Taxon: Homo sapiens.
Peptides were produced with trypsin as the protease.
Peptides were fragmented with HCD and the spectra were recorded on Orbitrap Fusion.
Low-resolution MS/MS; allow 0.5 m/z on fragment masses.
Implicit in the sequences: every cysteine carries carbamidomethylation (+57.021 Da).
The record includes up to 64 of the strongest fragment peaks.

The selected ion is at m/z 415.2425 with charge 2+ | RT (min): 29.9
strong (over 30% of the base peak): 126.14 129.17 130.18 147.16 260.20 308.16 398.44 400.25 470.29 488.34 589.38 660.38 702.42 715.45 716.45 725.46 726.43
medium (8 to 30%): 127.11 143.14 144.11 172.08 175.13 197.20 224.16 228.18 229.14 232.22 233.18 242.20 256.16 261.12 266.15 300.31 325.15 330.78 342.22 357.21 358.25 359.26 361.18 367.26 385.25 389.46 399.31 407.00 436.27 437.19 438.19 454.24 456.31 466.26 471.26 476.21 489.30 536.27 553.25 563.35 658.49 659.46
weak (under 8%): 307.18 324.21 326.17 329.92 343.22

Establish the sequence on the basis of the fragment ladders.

The precursor at m/z 415.2425, charge 2+, has a neutral mass of 828.470 Da.

The y-ion series, read from the C-terminus, with a start of 19.018 (water plus a proton):
y1 147.16: +128.14 = K/Q
y2 260.20: +113.04 = L/I
y3 359.26: +99.06 = V
y4 488.34: +129.08 = E
Remaining mass between the last y ion and MH+: 341.14 = an open gap

b ladder, starting at 1.007 for a proton, read from the N-terminus:
b2 228.18: +227.17 = a gap that may be A + R, or K/Q + V, or L/I + N (this step gives no order)
b3 342.22: +114.04 = N

What the steps support is [227.17 Da]NEVL(K/Q); they leave the rest open. Read L as L or I.

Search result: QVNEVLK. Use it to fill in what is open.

227.17: QV, 227.127 by calculation
Calculated mass 828.471 Da; observed 828.470 Da.

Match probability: 98%
Matched peaks:
m/z 129.17: y1-H2O
m/z 147.16: y1
m/z 228.18: b2
m/z 242.20: y2-H2O
m/z 260.20: y2
m/z 324.21: b3-H2O
m/z 325.15: b3-NH3
m/z 342.22: b3
m/z 359.26: y3
m/z 454.24: b4-NH3
m/z 488.34: y4
m/z 489.30: y4 isotope
m/z 553.25: b5-NH3